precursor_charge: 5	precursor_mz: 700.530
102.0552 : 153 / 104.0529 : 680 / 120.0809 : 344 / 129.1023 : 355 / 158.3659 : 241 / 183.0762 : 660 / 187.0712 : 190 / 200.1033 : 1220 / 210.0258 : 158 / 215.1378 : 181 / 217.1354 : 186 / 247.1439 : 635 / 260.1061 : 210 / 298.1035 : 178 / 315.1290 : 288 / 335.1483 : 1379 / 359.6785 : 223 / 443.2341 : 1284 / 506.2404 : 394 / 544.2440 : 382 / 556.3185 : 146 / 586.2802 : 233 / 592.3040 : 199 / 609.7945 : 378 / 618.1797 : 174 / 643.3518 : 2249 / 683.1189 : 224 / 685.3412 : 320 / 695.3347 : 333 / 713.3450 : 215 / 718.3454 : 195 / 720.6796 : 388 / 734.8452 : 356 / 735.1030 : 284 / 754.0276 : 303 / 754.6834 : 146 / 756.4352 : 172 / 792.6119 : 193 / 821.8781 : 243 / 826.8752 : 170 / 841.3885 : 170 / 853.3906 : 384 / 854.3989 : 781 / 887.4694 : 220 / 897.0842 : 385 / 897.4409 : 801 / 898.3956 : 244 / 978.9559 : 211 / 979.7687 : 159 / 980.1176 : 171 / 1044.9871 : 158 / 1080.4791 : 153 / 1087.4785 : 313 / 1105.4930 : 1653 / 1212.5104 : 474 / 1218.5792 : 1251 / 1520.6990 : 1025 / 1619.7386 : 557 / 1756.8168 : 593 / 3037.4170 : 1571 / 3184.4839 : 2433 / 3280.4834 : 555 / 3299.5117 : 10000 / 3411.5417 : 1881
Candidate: AQDFTTFKDGQTAMSIHVMQGERELVQDC[+57.0215]R, strong, 90%
PTMs: carbamidomethylation on C29
Share of listed intensity explained: 53%
Bonds covered: 10 of 29
Protein's organism: Escherichia coli
Labelled peaks:
102.0552 : 153 <imm. E> / 104.0529 : 680 <imm. M> / 120.0809 : 344 <imm. F> / 129.1023 : 355 <n/a> / 158.3659 : 241 <n/a> / 183.0762 : 660 <b2-NH3> / 187.0712 : 190 <internal GE> / 200.1033 : 1220 <b2> / 210.0258 : 158 <n/a> / 215.1378 : 181 <n/a> / 217.1354 : 186 <n/a> / 247.1439 : 635 <n/a> / 260.1061 : 210 <internal MQ> / 298.1035 : 178 <b3-NH3> / 315.1290 : 288 <b3> / 335.1483 : 1379 <y2> / 359.6785 : 223 <n/a> / 443.2341 : 1284 <n/a> / 506.2404 : 394 <n/a> / 544.2440 : 382 <n/a> / 556.3185 : 146 <n/a> / 586.2802 : 233 <y14^3+> / 592.3040 : 199 <n/a> / 609.7945 : 378 <n/a> / 618.1797 : 174 <n/a> / 643.3518 : 2249 <n/a> / 683.1189 : 224 <n/a> / 685.3412 : 320 <n/a> / 695.3347 : 333 <y11^2+> / 713.3450 : 215 <n/a> / 718.3454 : 195 <n/a> / 720.6796 : 388 <n/a> / 734.8452 : 356 <n/a> / 735.1030 : 284 <n/a> / 754.0276 : 303 <y19^3+> / 754.6834 : 146 <n/a> / 756.4352 : 172 <n/a> / 792.6119 : 193 <n/a> / 821.8781 : 243 <n/a> / 826.8752 : 170 <n/a> / 841.3885 : 170 <n/a> / 853.3906 : 384 <n/a> / 854.3989 : 781 <n/a> / 887.4694 : 220 <n/a> / 897.0842 : 385 <n/a> / 897.4409 : 801 <n/a> / 898.3956 : 244 <n/a> / 978.9559 : 211 <y16^2+> / 979.7687 : 159 <n/a> / 980.1176 : 171 <n/a> / 1044.9871 : 158 <n/a> / 1080.4791 : 153 <n/a> / 1087.4785 : 313 <n/a> / 1105.4930 : 1653 <n/a> / 1212.5104 : 474 <n/a> / 1218.5792 : 1251 <n/a> / 1520.6990 : 1025 <y12> / 1619.7386 : 557 <y13> / 1756.8168 : 593 <y14> / 3037.4170 : 1571 <y26> / 3184.4839 : 2433 <y27> / 3280.4834 : 555 <n/a> / 3299.5117 : 10000 <y28> / 3411.5417 : 1881 <n/a>

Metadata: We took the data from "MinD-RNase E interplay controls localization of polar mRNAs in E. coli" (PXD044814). The biological source of the sample is Escherichia coli. The study asks which proteins localize E. coli mRNAs to the cell poles. Polar transcripts tagged with MS2 binding sites, or an untagged binding-site control, were expressed in a minicell-producing strain. Proteins bound to MS2-GFP were pulled down from purified minicells with anti-GFP and identified by LC-MS/MS. Sample details: strain: chi1488 (minicell-producing); material: minicells (cell poles); extract: anti-GFP pull-down of MS2-GFP-bound RNA, on-bead tryptic digest. Digestion enzyme: trypsin. The experiment used Q Exactive Plus as its mass spectrometer. The software merged each recognised isotope cluster into one peak at charge 1.